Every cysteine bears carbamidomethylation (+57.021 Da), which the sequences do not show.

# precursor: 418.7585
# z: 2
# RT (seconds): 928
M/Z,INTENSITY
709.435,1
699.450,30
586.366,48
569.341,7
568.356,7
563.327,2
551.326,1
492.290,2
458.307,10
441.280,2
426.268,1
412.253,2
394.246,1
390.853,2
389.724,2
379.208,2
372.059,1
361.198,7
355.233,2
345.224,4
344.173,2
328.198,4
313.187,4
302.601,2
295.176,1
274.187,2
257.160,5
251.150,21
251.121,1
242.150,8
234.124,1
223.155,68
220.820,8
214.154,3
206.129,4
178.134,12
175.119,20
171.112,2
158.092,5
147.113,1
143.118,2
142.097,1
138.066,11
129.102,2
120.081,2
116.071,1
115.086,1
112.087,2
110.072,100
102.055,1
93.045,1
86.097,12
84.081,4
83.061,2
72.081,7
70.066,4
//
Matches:
#1 HIQLAVR - 50%
#2 HLQLAVR - 50%
Fragment annotation under the best match: 175.119 (y1), 274.187 (y2), 345.224 (y3), 458.307 (y4), 586.366 (y5), 699.450 (y6), 251.150 (b2), 379.208 (b3), 492.290 (b4), 563.327 (b5), 158.092 (y1-NH3), 257.160 (y2-NH3), 328.198 (y3-NH3), 441.280 (y4-NH3), 569.341 (y5-NH3), 361.198 (b3-H2O), 223.155 (a2), 143.118 (int. AV-CO), 171.112 (int. AV), 214.154 (int. IQ-CO), 242.150 (int. IQ), 313.187 (int. QLA), 355.233 (int. IQL), 412.253 (int. QLAV), 426.268 (int. IQLA), 72.081 (immonium V), 86.097 (immonium L/I), 110.072 (immonium H), 112.087 (immonium R-NH3)

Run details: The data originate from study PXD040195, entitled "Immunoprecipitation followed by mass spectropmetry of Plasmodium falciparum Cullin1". Organism(s): Plasmodium falciparum 3D7. Conditions of this sample: material: parasite lysate (asexual erythrocytic stages); genotype: PfCullin-1 GFP knock-in; treatment: GFP-Trap immunoprecipitation; time: asynchronous culture; medium: RPMI 1640-albumax with human erythrocytes; extract: GFP-Trap eluate, in-gel tryptic digest. The protease here was trypsin. Precursors were fragmented using HCD; instrument: Q Exactive HF.